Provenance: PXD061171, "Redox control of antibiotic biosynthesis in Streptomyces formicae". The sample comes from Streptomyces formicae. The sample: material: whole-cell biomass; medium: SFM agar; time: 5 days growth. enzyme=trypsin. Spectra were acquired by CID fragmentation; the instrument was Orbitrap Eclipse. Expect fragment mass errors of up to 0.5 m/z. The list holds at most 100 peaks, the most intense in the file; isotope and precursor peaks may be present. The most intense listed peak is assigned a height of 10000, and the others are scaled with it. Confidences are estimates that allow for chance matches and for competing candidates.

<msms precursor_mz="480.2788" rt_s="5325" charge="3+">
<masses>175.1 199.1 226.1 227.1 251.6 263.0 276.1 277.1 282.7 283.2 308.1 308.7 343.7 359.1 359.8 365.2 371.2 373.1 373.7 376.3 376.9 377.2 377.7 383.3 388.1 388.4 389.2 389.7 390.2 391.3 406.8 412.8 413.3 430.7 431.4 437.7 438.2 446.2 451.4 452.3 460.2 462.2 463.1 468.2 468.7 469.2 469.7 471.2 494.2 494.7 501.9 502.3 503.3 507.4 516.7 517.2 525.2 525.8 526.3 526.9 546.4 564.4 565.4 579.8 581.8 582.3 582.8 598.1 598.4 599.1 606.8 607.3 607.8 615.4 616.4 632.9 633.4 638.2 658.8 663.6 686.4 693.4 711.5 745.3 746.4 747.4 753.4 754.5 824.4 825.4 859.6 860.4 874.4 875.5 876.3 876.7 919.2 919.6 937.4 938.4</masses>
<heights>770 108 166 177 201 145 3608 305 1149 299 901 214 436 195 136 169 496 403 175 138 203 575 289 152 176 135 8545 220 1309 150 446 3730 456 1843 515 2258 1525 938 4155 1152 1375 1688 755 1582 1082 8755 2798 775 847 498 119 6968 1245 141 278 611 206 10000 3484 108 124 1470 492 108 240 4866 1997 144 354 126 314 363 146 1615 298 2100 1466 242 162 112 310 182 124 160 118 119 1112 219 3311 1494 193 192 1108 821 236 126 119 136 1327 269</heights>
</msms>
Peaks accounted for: y1 +R 175.1; y2 +T 276.1; y3 +L 389.2; y4 +L 502.3; y5 +L 615.4; y5++ 308.1; y6 +A 686.4; y6++ 343.7; b3 +[+304.2071]-ADF 638.2; b4 +D 753.4; b5 +A 824.4; b5++ 412.8; b6 +L 937.4; b6++ 469.2; b7++ +L 525.8; b8++ +L 582.3; b9++ +T 632.9; y3-H2O 371.2; y5-NH3 598.4; b6-H2O++ 460.2; b7-H2O++ 516.7; y4 isotope 503.3; y5 isotope 616.4; b4 isotope 754.5; b5 isotope 825.4; b6 isotope 938.4
ID: [+304.2071]-ADFDALLLTR
Reliability: confident, 99%
Mods: a TMTpro tag on the N-terminus
Elemental formula: C59[13C]7H108N14[15N]2O19
Mass error: -0.5 ppm
Bonds covered: 7 of 9
Protein match: FAD-binding protein (KY5_6674, A0A291QJE3)
Species: Streptomyces formicae